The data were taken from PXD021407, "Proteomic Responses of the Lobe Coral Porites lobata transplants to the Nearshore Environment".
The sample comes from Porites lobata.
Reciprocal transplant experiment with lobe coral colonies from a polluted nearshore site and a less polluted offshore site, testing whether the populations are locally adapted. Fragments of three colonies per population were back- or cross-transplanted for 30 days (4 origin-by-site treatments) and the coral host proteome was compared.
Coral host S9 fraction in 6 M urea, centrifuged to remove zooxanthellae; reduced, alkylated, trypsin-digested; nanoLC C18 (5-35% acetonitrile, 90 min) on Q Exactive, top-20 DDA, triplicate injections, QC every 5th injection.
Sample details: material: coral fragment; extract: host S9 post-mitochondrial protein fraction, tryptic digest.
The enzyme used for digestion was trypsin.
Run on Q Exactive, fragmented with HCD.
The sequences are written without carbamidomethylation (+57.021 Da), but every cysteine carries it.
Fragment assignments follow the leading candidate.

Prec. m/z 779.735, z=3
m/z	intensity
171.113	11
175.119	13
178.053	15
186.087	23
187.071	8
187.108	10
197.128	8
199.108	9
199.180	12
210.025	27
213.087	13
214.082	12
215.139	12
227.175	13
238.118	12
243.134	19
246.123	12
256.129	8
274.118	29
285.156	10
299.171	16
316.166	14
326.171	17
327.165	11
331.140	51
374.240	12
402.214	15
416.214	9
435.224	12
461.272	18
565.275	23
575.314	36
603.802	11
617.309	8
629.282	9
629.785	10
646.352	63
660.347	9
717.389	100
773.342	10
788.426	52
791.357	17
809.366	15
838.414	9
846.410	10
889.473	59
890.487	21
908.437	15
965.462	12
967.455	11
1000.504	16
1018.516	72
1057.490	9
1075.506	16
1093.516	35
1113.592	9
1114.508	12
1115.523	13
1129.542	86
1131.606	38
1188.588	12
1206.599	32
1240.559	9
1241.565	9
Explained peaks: -
Peptide matches: no peptide assigned